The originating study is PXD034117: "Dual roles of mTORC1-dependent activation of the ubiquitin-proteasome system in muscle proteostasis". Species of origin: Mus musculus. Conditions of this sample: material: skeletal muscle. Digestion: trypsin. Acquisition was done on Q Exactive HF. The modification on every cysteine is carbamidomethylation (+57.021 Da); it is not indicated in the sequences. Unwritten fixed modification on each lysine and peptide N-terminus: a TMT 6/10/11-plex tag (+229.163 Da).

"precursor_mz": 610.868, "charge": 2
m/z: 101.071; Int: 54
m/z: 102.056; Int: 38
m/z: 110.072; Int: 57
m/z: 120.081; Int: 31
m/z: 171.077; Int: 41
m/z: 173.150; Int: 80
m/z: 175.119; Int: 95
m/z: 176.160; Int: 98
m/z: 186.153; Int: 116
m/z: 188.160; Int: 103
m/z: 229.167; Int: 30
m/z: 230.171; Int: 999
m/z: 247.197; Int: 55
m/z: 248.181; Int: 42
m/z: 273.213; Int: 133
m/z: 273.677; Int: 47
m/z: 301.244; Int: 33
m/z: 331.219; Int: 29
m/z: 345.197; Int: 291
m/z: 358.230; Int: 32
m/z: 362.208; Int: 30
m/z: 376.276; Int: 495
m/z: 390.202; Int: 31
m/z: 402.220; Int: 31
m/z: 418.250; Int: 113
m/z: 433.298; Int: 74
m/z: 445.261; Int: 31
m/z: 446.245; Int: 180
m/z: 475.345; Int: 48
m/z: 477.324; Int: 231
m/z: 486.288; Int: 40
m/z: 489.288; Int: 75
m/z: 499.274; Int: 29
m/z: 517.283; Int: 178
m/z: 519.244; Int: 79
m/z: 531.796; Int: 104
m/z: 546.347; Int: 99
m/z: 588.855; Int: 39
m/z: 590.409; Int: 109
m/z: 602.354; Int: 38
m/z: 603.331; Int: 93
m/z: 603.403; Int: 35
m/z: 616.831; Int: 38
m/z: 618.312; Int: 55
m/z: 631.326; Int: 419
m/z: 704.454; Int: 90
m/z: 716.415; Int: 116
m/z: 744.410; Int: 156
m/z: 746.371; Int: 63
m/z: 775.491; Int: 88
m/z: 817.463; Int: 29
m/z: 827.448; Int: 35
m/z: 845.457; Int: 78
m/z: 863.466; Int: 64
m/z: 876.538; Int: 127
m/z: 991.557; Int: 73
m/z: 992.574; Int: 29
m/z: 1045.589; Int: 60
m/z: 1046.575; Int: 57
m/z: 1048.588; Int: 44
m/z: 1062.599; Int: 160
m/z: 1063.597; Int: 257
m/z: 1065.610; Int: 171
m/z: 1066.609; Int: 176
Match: DTANLTK (0.99)
Theoretical neutral mass: 1219.7178 Da; Share of listed intensity explained: 57%; Backbone bonds with an ion: 6 of 6
What each peak is: 230.171 is cleaved tag; 345.197 is b1; 376.276 is y1; 418.250 is a2; 446.245 is b2; 477.324 is y2; 489.288 is a3; 499.274 is b3-H2O; 517.283 is b3; 590.409 is y3; 602.354 is parent-NH3 2+; 603.331 is a4; 631.326 is b4; 704.454 is y4; 716.415 is a5; 744.410 is b5; 775.491 is y5; 817.463 is a6; 827.448 is b6-H2O; 845.457 is b6; 876.538 is y6